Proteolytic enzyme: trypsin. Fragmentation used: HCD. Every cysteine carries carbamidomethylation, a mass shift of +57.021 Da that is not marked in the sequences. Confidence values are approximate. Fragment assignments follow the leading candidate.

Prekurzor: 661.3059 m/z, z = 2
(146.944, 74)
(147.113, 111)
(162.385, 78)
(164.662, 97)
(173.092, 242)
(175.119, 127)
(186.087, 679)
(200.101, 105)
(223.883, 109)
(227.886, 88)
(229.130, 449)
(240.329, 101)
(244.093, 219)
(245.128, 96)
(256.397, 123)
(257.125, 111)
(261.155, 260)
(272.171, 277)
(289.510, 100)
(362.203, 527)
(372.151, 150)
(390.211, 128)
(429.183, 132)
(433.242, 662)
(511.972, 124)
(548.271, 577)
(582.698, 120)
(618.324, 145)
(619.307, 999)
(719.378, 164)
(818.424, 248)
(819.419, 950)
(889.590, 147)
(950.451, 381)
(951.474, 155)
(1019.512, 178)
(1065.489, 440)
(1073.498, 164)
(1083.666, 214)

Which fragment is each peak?
619.307,y6+
819.419,y8+
186.087,b3+
433.242,y4+
548.271,y5+
362.203,y3+
229.130,a4+
1065.489,y10+
950.451,y9+
261.155,y2+
173.092,AT internal
244.093,GAD internal
372.151,b5+
147.113,y1+
257.125,b4+
200.101,AGA internal

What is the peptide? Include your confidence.
GAGADMTVAN[Deamidated]ATNK [confident]

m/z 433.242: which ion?
The ion at m/z 433.242 is y4+, corresponding to the last 4 residues (ATNK), charge 1+.

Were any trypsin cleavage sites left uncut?
No missed sites.

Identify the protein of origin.
Aconitate hydratase A (B9G79_05435, A0A1Z3N6I1, Bdellovibrio bacteriovorus), residues 106 to 119.

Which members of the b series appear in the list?
b3, b4 and b5.